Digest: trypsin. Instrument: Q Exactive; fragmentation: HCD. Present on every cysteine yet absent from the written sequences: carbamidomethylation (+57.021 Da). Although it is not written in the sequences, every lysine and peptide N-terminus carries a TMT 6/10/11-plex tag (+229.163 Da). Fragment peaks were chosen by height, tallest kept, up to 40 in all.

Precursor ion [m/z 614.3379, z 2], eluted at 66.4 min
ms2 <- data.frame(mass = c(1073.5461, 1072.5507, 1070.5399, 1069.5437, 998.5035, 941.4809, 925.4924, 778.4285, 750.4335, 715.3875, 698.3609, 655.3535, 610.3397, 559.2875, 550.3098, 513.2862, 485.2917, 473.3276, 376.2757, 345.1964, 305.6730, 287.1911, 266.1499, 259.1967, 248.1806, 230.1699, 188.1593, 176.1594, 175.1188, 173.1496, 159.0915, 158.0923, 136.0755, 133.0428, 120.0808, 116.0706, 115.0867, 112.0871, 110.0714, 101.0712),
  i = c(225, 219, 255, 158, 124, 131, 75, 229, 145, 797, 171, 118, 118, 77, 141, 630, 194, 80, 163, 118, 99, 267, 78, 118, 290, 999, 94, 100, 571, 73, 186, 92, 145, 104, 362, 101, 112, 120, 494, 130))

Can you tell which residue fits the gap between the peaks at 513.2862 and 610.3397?
Peak-to-peak difference 97.0535; matches proline (P), residue mass 97.0528.

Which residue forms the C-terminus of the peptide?
Arginine (R).

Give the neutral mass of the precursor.
The neutral mass is 1226.661 Da, from (m/z − 1.00728) × 2.

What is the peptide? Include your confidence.
  GPEPPAFQR (99%)

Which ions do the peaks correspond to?
y1 = 175.1188 | y6 = 715.3875 | y8 = 941.4809 | b1 = 287.1911 | b3 = 513.2862 | b4 = 610.3397 | b6 = 778.4285 | b7 = 925.4924 | y1-NH3 = 158.0923 | y6-NH3 = 698.3609 | a1 = 259.1967 | a3 = 485.2917 | a6 = 750.4335 | int PPA = 266.1499 | Imm-Q = 101.0712 | Imm-R-NH3 = 112.0871 | Imm-F = 120.0808 | tag ion = 230.1699